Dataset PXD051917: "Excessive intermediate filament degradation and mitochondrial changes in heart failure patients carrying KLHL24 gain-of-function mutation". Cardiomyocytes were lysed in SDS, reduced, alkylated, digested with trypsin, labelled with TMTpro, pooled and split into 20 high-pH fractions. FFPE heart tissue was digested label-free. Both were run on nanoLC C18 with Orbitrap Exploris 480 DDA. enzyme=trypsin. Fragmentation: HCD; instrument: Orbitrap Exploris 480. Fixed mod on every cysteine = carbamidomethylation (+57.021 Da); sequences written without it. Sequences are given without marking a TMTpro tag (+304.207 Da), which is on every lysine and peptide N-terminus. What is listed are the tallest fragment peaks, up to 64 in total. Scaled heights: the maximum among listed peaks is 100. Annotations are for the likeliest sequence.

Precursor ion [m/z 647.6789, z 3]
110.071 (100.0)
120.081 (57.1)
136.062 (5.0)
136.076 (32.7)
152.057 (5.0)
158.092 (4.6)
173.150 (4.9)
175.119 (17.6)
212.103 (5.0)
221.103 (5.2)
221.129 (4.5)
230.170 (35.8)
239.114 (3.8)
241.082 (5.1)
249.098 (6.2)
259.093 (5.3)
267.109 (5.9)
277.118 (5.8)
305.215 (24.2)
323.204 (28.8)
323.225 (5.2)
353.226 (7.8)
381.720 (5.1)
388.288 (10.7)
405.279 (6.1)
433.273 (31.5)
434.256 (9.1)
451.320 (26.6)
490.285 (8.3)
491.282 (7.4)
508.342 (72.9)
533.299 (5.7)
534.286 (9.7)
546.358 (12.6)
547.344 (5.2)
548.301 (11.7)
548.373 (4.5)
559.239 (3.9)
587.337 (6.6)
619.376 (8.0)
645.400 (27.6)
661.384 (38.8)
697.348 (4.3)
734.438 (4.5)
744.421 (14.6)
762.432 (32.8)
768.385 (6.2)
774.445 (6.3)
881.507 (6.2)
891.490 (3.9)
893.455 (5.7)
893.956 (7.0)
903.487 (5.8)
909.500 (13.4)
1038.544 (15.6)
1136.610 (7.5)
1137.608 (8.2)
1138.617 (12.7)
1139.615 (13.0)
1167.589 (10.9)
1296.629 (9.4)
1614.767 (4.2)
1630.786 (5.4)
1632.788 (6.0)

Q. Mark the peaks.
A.
110.071 imm H
120.081 imm F
239.114 int. EH-CO
241.082 int. EE-H2O
249.098 int. EH-H2O
259.093 int. EE
267.109 int. EH
277.118 int. FE
305.215 intact tag
323.204 y3^2+
405.279 a1
433.273 b1
451.320 y1
508.342 y2
546.358 b2
645.400 y3
661.384 b3
734.438 a4
744.421 b4-H2O
762.432 b4
774.445 y4
881.507 a5
891.490 b5-H2O
903.487 y5
909.500 b5
1038.544 b6
1167.589 b7
1296.629 b8

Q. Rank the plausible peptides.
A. QLDTFEEEHGK (prob. 99%)